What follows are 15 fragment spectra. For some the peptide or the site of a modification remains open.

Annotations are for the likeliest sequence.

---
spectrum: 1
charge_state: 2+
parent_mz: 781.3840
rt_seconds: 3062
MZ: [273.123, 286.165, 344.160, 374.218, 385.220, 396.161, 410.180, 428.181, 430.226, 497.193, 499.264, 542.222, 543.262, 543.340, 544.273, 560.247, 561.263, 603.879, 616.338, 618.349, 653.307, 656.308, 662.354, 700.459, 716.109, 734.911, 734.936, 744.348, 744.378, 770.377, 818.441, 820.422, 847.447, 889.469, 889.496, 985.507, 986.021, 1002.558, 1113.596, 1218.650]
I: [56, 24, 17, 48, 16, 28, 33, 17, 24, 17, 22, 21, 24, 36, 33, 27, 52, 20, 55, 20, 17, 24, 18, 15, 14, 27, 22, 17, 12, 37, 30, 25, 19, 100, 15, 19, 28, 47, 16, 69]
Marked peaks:
y3 +AQR: 374.218
y5 +LE: 616.338
y7 +AM: 818.441
y8 +A: 889.469
y9 +L: 1002.558
y11 +SE: 1218.650
b3 +(cam)-GSA: 273.123
b4 +A: 344.160
b6 +SE: 560.247
b8 +LA: 744.348
y9-NH3: 985.507
y10-H2O: 1113.596
b6-H2O: 542.222
Match: (cam)-GSAASELAAMLEAQR
Probability: 75%
Also possible: nothing close

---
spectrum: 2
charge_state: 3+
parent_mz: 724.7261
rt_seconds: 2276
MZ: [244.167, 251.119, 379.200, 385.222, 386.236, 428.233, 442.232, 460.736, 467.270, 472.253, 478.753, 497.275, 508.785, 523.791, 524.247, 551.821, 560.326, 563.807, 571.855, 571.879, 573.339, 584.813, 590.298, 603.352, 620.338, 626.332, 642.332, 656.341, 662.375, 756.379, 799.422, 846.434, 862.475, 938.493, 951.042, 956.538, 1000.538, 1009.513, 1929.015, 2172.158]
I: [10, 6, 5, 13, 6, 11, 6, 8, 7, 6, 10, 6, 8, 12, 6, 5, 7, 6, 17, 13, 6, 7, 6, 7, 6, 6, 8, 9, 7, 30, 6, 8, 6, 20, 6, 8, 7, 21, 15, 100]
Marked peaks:
y2 +PK: 244.167
y10++: 523.791
b3 +RIN(deam): 385.222
b4 +G: 442.232
b6 +EA: 642.332
b7 +N: 756.379
b9++ +VT: 478.753
b11++ +AV: 563.807
b13++ +NA: 656.341
b19: 1929.015
b9-H2O: 938.493
b10-H2O: 1009.513
prec: 2172.158
Match: RIN(deam)GEANVTAVNAAKDFGVPK
Probability: 75%
Also possible: nothing close

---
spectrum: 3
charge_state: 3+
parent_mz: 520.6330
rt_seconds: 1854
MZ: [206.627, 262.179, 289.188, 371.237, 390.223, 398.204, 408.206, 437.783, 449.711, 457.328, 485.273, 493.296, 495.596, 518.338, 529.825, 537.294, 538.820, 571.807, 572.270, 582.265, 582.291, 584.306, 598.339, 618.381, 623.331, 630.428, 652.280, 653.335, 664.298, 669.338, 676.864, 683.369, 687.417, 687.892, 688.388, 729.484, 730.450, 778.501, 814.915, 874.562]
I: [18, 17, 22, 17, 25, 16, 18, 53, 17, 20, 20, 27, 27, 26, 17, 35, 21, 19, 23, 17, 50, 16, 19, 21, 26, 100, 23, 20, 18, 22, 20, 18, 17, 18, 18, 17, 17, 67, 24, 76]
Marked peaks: -
Match: unknown

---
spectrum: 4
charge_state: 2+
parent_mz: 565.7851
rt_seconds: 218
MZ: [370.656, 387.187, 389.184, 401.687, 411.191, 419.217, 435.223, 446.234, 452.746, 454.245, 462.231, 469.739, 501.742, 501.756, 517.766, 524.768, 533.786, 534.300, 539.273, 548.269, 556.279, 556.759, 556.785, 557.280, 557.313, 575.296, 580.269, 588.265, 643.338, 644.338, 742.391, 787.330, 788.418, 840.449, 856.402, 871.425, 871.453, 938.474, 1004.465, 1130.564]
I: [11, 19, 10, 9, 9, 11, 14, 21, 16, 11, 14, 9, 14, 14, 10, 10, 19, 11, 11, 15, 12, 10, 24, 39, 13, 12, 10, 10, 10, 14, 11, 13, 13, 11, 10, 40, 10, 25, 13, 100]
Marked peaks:
y4: 556.279
y6 +VS: 742.391
y7 +E: 871.425
y8++ +M: 501.742
b3 +KME: 389.184
b5 +VS: 575.296
y3-NH3: 411.191
prec-H2O++: 556.785
prec-NH3++: 557.280
prec: 1130.564
Match: KMEVSQH(cam)SK
Probability: 40%
Also possible: nothing close

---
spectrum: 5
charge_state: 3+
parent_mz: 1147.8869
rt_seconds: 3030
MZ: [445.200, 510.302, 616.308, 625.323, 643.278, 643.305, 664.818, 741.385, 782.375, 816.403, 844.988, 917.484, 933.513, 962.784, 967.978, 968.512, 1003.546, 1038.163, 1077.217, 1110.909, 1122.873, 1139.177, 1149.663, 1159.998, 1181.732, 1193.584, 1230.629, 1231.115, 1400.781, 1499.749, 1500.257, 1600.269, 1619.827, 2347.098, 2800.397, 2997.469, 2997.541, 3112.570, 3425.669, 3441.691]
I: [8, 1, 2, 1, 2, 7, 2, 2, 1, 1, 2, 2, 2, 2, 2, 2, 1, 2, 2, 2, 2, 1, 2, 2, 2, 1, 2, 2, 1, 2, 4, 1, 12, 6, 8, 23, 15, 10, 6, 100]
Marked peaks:
y16: 1619.827
y19++ +SEV: 967.978
y23: 2347.098
y24++ +L: 1230.629
y29: 2997.469
y30 +D: 3112.570
b4: 445.200
b6 +PT: 643.305
prec: 3441.691
Match: DTLDPTPEILDEPASEVPSSSSISVDADKMAPK
Probability: 60%
Also possible: nothing close

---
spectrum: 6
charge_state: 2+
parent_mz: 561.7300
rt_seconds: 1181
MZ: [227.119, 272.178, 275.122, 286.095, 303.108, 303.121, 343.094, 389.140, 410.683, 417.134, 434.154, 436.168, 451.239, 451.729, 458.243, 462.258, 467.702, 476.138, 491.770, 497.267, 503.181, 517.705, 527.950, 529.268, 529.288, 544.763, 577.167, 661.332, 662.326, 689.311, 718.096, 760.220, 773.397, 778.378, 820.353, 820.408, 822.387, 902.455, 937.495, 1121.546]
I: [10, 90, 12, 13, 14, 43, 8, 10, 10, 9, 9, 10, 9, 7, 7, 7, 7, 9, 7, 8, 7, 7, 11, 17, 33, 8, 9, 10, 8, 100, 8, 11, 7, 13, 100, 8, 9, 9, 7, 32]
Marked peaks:
y2 +PR: 272.178
y4 +AD: 458.243
y5 +A: 529.268
y6 +C(cam): 689.311
y7 +M: 820.353
y7++: 410.683
b2 +NM(cam): 303.108
b3 +M: 434.154
b3-NH3: 417.134
b4-NH3: 577.167
a2: 275.122
Match: NM(cam)MC(cam)AADPR
Probability: 50%
Also possible: (cam)-NMMC(cam)AADPR (20%)
The peaks do not settle the modification site.

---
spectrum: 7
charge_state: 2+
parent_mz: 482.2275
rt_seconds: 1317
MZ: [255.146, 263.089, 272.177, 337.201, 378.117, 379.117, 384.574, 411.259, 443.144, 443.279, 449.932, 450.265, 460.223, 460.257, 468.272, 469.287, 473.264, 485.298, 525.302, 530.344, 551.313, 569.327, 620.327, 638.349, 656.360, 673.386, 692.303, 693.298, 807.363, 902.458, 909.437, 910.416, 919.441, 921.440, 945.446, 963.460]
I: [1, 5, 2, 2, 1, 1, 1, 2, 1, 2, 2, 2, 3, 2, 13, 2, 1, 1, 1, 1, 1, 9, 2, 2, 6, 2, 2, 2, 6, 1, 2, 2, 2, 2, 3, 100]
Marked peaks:
y4: 485.298
y6 +ST: 673.386
b3 +C(pyrocam)FS: 378.117
y2-NH3: 255.146
y4-NH3: 468.272
y6-NH3: 656.360
a2: 263.089
Match: C(pyrocam)FSTGRPR
Probability: 40%
Also possible: nothing close

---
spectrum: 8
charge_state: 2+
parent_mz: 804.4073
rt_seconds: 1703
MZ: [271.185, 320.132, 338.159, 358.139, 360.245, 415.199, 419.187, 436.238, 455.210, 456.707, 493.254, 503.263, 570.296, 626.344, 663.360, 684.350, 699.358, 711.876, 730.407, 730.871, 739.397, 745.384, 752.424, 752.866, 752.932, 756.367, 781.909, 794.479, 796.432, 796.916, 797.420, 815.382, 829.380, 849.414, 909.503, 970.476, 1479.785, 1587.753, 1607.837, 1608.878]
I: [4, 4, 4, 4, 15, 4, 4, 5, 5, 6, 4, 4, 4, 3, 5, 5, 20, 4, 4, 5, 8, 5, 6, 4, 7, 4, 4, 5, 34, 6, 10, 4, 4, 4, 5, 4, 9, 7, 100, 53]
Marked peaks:
y5: 699.358
y7 +IP: 909.503
Match: GALDGGLDIPH(cam)SDKR
Probability: 15%
Also possible: GALDGGLDIPHSDK(cam)R (10%); (cam)-GALDGGLDIPHSDKR (10%)
The peaks do not settle the modification site.

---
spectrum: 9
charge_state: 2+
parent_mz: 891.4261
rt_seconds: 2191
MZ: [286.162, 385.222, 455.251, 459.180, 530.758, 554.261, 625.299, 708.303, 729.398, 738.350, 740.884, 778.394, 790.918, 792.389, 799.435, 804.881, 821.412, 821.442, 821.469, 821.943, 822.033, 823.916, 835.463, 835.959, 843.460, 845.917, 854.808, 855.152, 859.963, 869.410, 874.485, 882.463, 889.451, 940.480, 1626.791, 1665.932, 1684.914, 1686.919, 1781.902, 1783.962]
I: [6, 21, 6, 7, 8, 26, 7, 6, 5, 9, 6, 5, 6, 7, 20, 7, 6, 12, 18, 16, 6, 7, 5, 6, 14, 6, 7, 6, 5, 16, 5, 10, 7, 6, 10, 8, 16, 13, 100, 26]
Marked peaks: -
Match: NAVVEDDVYGNQLMSK
Probability: 55%
Also possible: nothing close

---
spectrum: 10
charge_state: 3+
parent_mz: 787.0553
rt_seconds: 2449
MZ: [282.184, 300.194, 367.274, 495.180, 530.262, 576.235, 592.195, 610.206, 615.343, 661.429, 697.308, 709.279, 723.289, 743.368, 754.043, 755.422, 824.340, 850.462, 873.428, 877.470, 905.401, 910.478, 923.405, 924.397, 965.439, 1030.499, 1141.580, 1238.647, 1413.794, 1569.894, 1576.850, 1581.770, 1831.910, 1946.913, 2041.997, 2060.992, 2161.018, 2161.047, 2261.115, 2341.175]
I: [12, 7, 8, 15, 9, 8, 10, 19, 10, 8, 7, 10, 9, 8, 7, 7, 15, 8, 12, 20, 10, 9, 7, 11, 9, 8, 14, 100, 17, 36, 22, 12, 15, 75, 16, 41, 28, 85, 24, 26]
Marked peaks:
y7: 877.470
y9 +TY: 1141.580
y10 +P: 1238.647
y13 +EDV: 1581.770
y15 +SY: 1831.910
y16 +D: 1946.913
y17++ +I: 1030.499
y18 +T: 2161.018
y19+++ +V: 754.043
b3 +VVT: 300.194
b6 +IDS: 615.343
y16-NH3++: 965.439
y17-H2O: 2041.997
b3-H2O: 282.184
int. DSYE: 495.180
Match: VVTIDSYEDVPTYSEESLK(cam)K
Probability: 20%
Also possible: VVTIDSYEDVPTYSE(cam)ESLKK (10%); VVTIDSYEDVPTYSEE(cam)SLKK (10%)
The peaks do not settle the modification site.

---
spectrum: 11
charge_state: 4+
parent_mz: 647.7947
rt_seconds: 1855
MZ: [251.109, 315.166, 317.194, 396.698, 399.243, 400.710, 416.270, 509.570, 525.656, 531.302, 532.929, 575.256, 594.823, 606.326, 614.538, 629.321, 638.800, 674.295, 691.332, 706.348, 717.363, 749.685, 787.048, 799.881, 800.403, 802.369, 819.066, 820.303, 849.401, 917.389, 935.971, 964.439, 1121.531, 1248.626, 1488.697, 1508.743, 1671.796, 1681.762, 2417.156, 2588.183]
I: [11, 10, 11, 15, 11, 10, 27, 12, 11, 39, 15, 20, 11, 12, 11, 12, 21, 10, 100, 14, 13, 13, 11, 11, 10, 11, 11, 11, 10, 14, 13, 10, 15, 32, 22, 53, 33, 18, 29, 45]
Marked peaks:
y3 +QIR: 416.270
y4 +D: 531.302
y5 +C(cam): 691.332
y6++ +T: 396.698
y7 +G: 849.401
y8 +D: 964.439
y11 +KGV: 1248.626
y12++ +Y: 706.348
y13 +P: 1508.743
y14 +Y: 1671.796
y20+++: 787.048
b8: 802.369
b9 +D: 917.389
y3-NH3: 399.243
y5-NH3: 674.295
prec: 2588.183
Match: N(deam)GGIDTDKDYPYKGVDGTC(cam)DQIR
Probability: 85%
Also possible: nothing close
Precursor mass error: +0.0 ppm
Share of listed intensity explained: 57%
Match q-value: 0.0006

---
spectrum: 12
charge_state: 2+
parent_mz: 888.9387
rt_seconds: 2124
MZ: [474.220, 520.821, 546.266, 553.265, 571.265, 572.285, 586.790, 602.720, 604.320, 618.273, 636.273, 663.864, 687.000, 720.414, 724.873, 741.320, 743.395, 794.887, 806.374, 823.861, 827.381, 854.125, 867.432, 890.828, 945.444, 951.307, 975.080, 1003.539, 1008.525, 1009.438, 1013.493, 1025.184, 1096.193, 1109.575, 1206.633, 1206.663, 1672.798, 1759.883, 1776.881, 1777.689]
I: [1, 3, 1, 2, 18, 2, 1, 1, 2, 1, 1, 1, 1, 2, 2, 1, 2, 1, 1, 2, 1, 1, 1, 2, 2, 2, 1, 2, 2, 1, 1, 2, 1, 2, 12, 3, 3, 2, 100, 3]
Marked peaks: -
Match: unassigned

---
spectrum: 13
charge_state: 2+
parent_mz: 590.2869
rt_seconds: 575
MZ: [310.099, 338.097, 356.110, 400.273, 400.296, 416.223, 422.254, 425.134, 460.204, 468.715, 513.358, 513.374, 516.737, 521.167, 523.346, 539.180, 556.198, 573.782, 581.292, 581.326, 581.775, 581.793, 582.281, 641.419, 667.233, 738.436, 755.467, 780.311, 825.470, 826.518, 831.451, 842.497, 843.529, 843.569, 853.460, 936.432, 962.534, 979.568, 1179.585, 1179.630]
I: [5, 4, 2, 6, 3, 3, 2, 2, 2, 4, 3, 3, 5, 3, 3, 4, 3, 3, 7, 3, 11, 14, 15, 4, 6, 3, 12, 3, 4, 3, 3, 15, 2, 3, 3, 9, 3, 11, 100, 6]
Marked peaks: -
Match: no reliable match

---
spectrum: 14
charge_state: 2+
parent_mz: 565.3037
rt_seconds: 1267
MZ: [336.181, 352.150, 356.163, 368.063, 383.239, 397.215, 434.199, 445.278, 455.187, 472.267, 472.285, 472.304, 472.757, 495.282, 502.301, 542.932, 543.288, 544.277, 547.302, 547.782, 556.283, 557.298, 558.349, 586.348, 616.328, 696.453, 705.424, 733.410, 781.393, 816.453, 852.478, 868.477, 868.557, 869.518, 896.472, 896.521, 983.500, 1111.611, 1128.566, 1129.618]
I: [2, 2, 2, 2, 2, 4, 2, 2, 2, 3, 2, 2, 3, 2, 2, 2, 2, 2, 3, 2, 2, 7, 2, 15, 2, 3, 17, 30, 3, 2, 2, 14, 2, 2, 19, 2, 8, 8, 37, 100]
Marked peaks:
y3 +YSK: 397.215
y4 +F: 544.277
b4: 472.285
b6 +NF: 733.410
b7 +Y: 896.472
b8 +S: 983.500
a7: 868.477
Match: RLTTNFYSK
Probability: 98%
Also possible: nothing close
Precursor mass error: +0.1 ppm
Share of listed intensity explained: 24%
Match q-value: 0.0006
Cleavage: one end was not made by the enzyme

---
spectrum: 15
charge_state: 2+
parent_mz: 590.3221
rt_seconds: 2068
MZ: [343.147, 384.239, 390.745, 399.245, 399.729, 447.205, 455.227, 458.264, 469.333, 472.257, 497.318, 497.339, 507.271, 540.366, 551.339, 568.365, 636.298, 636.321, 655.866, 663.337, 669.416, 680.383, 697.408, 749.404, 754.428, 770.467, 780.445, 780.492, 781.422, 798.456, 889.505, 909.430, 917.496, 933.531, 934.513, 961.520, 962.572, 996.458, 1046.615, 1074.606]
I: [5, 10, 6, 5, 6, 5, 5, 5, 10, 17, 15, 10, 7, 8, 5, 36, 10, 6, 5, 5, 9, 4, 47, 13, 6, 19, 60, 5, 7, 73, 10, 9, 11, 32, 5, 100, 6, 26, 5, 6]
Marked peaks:
b3 +RVQ: 384.239
b5 +LA: 568.365
b6 +E: 697.408
b7 +T: 798.456
b7++: 399.729
b8 +Y: 961.520
b9 +L: 1074.606
b5-NH3: 551.339
b6-NH3: 680.383
b7-H2O: 780.445
b7-NH3: 781.422
b8-H2O++: 472.257
a5: 540.366
a6: 669.416
a8: 933.531
a9: 1046.615
Match: RVQLAETYLS
Probability: 99%
Also possible: nothing close
Precursor mass error: +0.1 ppm
Share of listed intensity explained: 67%
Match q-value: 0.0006
Cleavage: one end was not made by the enzyme

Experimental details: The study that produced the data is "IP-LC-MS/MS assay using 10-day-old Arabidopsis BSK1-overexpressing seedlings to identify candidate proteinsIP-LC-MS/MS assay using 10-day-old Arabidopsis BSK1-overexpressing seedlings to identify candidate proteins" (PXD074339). The analysed material came from Arabidopsis thaliana. Recorded for this sample: material: seedlings; time: 10 days; extract: anti-GFP immunoprecipitation. The enzyme used for digestion was trypsin. Recorded with CID fragmentation (instrument: timsTOF Pro).